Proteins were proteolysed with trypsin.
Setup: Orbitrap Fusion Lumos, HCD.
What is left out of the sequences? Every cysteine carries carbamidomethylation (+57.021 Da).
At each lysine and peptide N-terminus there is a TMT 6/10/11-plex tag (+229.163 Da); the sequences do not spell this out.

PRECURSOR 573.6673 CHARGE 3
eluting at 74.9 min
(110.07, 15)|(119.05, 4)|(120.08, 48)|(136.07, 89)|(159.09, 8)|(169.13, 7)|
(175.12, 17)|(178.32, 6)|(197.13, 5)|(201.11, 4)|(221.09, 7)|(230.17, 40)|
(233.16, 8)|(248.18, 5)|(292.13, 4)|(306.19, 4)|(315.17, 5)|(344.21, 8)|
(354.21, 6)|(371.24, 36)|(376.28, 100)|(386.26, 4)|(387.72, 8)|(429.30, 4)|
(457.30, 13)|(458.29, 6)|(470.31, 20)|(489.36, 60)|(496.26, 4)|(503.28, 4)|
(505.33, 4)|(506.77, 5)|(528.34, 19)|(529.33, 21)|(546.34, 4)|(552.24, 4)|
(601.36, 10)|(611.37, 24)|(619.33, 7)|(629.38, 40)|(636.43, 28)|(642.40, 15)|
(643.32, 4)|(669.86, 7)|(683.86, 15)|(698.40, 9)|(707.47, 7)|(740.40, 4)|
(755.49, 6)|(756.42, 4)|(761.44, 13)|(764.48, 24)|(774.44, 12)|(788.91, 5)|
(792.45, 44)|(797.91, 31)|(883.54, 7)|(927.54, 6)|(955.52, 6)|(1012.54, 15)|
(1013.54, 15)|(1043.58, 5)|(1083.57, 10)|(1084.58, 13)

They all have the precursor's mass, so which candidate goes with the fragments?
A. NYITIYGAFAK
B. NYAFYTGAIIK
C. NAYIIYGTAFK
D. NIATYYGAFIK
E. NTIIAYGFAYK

NIATYYGAFIK, listed as D. How many b and y ions match? 2 for A, 3 for B, 2 for C, 13 for D and 2 for E.

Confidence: 99%
Peak identities:
mz,ion
120.08,Imm-F
136.07,Imm-Y
221.09,YG internal
230.17,tag ion
292.13,YGA internal
344.21,b1
376.28,y1
429.30,a2
457.30,b2
489.36,y2
528.34,b3
611.37,b4-H2O
629.38,b4
636.43,y3
707.47,y4
764.48,y5
774.44,b5-H2O
792.45,b5
955.52,b6
1012.54,b7
1013.54,b7 M+1
1083.57,b8
1084.58,b8 M+1